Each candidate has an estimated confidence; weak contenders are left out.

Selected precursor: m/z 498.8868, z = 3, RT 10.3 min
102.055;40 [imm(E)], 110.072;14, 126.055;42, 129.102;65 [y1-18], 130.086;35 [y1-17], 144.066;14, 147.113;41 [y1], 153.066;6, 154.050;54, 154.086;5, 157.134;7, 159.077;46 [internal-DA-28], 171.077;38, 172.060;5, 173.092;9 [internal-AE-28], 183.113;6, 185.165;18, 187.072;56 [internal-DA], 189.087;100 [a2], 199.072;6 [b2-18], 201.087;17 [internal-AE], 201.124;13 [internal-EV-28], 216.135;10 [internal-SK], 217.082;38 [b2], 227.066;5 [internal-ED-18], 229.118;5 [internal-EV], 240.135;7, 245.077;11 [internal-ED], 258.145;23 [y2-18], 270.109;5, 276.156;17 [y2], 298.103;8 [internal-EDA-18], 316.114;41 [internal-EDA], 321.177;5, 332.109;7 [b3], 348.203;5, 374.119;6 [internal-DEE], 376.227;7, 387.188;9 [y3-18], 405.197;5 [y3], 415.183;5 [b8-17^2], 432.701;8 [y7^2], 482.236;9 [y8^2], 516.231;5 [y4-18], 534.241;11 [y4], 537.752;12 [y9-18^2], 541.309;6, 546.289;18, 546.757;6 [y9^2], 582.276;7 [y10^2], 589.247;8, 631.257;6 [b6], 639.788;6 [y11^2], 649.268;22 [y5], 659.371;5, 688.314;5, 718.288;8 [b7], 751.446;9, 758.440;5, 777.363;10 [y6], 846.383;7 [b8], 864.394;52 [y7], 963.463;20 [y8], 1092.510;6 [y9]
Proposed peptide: SEDAEVSKDEEEK, 0.99
Modified residues: none
Calculated monoisotopic mass: 1493.6369 Da
Error: +1.1 ppm
Share of listed intensity explained: 74%
Cleavages seen: 11 of 12
Protein: High mobility group nucleosome-binding domain-containing protein 5 (Hmgn5, Q9JL35)
Taxon: Mus musculus
Precursor neutral mass: 1493.639 Da
Stretches of unproven order: S1-E2

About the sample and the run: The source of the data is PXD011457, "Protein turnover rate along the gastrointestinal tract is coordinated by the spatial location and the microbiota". The biological source of the sample is Mus musculus. The protein sample was treated with trypsin for digestion. The data were collected using HCD fragmentation.